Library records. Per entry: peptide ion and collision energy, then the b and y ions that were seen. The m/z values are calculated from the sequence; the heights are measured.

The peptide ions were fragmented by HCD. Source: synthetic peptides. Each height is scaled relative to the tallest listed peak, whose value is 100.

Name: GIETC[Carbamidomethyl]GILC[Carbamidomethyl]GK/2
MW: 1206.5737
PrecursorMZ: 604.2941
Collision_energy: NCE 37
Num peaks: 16
147.113 12 y1
171.113 57 b2
204.134 36 y2
300.155 8 b3
364.165 100 y3
401.203 3 b4
404.196 14 y7^2
454.720 1 y8^2
477.249 81 y4
561.234 4 b5
590.333 11 y5
618.255 1 b6
647.354 46 y6
807.385 25 y7
908.433 21 y8
1037.475 11 y9

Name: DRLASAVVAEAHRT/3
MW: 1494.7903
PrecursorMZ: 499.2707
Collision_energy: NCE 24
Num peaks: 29
120.066 2 y1
207.116 3 y3^2
242.635 9 y4^2
276.167 7 y2
307.156 7 y5^2
307.666 7 b6^2
342.675 38 y6^2
357.201 24 b7^2
392.209 35 y7^2
406.735 29 b8^2
413.226 26 y3
441.743 6 y8^2
442.253 25 b9^2
477.262 1 y9^2
484.263 40 y4
506.775 7 b10^2
542.293 1 b11^2
543.289 3 b5
610.823 7 b12^2
612.838 2 y12^2
613.305 51 y5
614.326 67 b6
684.342 85 y6
713.394 100 b7
783.411 25 y7
812.462 30 b8
883.500 8 b9
1012.542 4 b10
1083.579 2 b11

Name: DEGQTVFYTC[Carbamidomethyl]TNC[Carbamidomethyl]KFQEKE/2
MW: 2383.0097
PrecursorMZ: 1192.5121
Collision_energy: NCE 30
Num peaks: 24
245.077 65 b2
276.155 52 y2
302.098 19 b3
405.198 27 y3
430.157 46 b4
531.205 82 b5
533.257 38 y4
630.273 53 b6
680.325 42 y5
777.341 33 b7
804.345 12 y12^2
808.420 24 y6
877.879 42 y13^2
927.413 25 y14^2
940.405 9 b8
968.451 30 y7
977.937 41 y15^2
1070.477 41 y17^2
1082.494 34 y8
1134.999 27 y18^2
1183.541 100 y9
1343.572 36 y10
1444.620 42 y11
1607.683 16 y12